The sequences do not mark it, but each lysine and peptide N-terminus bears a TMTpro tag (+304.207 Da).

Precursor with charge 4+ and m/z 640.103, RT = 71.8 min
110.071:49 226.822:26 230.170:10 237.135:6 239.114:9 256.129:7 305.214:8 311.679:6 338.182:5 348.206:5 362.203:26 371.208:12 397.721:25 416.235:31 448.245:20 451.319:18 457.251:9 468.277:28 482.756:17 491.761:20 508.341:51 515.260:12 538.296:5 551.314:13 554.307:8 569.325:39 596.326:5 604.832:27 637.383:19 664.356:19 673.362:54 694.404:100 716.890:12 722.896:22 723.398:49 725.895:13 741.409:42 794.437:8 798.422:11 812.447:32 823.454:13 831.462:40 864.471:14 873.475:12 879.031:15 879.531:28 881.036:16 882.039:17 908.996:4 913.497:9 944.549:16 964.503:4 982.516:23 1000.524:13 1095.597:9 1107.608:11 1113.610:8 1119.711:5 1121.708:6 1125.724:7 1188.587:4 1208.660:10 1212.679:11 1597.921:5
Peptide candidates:
- YTATATSLVHTYLHGEGK (0.99)
Elemental formula: C103[13C]14H183N25[15N]4O34; Matched intensity: 74%; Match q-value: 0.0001; Source protein: Elongation factor Ts (tsf, P61331); Position in protein: 144-161; Observed mass: 2556.383 Da; Order not fixed by the main ion series: A3-T4
Fragment annotation:
y1	451.319
y2	508.341
y3	637.383
y4	694.404
y5	831.462
y5^2	416.235
y6	944.549
y7	1107.608
y7^2	554.307
y8	1208.660
y8^2	604.832
y9^2	673.362
y10^2	722.896
y13^2	873.475
y14^2	908.996
b1	468.277
b2	569.325
b4	741.409
b5	812.447
b6	913.497
b7	1000.524
b8	1113.610
b9	1212.679
b11^2	725.895
y9-18^2	664.356
y13-18^2	864.471
b2-18	551.314
b4-18	723.398
b5-18	794.437
b7-18	982.516
b8-18	1095.597
b11-18^2	716.890
b12-18^2	798.422
internal-VH	237.135
internal-HT	239.114
internal-VHT	338.182
internal-HTYL	515.260
Imm-H	110.071
tag ion	305.214

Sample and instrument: Sample origin: Bdellovibrio bacteriovorus HD100. Sample details: strain: HD100 and K-12 MG1655; material: cell pellet; genotype: wild type; medium: Ca/HEPES buffer. The protease used was trypsin. Note that the instrument was Orbitrap Fusion Lumos.